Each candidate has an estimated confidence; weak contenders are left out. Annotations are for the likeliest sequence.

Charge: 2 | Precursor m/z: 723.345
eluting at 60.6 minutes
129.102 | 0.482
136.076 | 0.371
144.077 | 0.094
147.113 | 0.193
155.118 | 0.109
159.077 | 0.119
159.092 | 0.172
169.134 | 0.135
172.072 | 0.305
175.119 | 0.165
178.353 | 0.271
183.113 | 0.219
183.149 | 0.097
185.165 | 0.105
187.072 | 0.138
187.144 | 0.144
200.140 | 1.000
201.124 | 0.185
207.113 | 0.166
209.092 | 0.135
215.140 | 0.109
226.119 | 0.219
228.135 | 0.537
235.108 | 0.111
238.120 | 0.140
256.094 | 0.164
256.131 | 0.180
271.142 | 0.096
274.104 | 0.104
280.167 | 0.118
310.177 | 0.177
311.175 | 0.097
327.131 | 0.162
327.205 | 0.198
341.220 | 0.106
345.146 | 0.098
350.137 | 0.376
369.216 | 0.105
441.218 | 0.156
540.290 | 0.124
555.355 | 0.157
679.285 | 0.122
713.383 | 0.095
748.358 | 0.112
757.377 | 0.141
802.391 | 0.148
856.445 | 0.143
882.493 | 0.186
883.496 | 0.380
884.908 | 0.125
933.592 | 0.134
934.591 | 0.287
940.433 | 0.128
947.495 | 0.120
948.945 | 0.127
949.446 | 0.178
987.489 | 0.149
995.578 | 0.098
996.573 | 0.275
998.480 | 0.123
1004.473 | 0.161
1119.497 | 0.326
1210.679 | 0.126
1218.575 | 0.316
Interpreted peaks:
m/z 147.113: y1+ +K
m/z 310.177: y2+ +Y
m/z 441.218: y3+ +M
m/z 540.290: y4+ +V
m/z 802.391: y6+ +FD
m/z 1004.473: y8+ +AM
m/z 1119.497: y9+ +D
m/z 1218.575: y10+ +V
m/z 228.135: b2+ +NL
m/z 327.205: b3+ +V
m/z 129.102: y1-H2O+
m/z 200.140: a2+
m/z 136.076: immonium Y
Assignment: NLVDAMFDVMYK
Est. probability: 99%
Lower-ranked matches: none in contention
Chemical formula: C65H100N14O19S2 | Calculated monoisotopic mass: 1444.6731 Da | Intensity explained: 35% | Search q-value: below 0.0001 | Neutral mass: 1444.675 Da

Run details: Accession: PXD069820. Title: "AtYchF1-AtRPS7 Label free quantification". The sample was prepared from Arabidopsis thaliana. Recorded for this sample: material: whole seedlings; time: 11 days old. Proteins were cut into peptides with trypsin. Measured on Orbitrap Fusion Lumos (HCD).